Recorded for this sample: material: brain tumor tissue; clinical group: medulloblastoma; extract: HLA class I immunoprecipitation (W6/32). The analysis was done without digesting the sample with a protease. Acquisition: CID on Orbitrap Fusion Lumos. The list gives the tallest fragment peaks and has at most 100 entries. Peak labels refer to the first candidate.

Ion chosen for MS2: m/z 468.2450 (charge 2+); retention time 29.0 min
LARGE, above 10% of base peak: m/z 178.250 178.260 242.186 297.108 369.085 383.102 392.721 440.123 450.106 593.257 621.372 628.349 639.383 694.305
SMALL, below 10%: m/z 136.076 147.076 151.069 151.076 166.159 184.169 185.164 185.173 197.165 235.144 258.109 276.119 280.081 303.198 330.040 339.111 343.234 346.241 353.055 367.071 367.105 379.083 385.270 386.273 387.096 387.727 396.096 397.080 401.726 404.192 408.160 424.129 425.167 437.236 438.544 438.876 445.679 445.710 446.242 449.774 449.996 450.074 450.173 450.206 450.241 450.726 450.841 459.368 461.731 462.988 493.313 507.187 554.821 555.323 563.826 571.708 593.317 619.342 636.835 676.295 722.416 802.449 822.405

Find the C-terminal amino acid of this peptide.
Aspartate (D)

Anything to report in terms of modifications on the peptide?
Modifications to report: none.

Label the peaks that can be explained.
297.11,y2 +YD
425.17,y3 +Q
593.26,y5 +PA
694.31,y6 +T
822.41,y7 +K
242.19,b2 +LK
343.23,b3 +T
639.38,b6 +PAQ
802.45,b7 +Y
401.73,b7 2+
676.30,y6-H2O
493.31,b5-H2O
621.37,b6-H2O
392.72,b7-H2O 2+
136.08,immonium Y

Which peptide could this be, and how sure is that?
LKTPAQYD (99%)

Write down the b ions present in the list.
b2, b3, b6 and b7.

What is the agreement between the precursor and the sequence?
Since the calculated m/z is 468.2453, the error works out to -0.6 ppm.

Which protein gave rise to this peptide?
Annexin A2 (ANXA2, P07355), residues 103 to 110 (shared; other genes: 1).

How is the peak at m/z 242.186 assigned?
The annotation at m/z 242.186 is b2, which stands for the first 2 residues (LK), charge 1+.